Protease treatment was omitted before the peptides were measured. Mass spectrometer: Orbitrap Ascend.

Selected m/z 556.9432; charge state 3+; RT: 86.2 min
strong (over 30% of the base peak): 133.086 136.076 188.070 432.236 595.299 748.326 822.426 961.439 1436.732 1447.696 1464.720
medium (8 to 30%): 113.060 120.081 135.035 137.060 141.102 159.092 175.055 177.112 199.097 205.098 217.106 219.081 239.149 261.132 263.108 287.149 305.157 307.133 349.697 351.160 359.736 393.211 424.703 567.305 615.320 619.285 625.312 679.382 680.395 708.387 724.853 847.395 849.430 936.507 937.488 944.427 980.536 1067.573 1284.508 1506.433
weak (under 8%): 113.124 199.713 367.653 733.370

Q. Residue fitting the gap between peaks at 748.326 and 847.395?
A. Between the peaks lies a gap of 99.069, matching valine (V), for which the residue mass is 99.068.

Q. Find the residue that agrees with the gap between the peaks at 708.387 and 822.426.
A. The match is asparagine (N): gap 114.039, residue mass 114.043.

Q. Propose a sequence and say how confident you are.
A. RQFYINVEREEW (very strong, 99%)

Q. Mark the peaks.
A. F immonium (120.081), Y immonium (136.076), W immonium (159.092), y1 (205.098), b3 (432.236), a4 (567.305), b4 (595.299), y4 (619.285), b5 (708.387), y5 (748.326), b6 (822.426), y6 (847.395), y7 (961.439), a11 (1436.732), b11-NH3 (1447.696), b11 (1464.720)

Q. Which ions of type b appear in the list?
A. b3, b4, b5, b6 and b11.

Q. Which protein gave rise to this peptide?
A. Eukaryotic initiation factor 4A-I (EIF4A1, P60842), residues 247 to 258.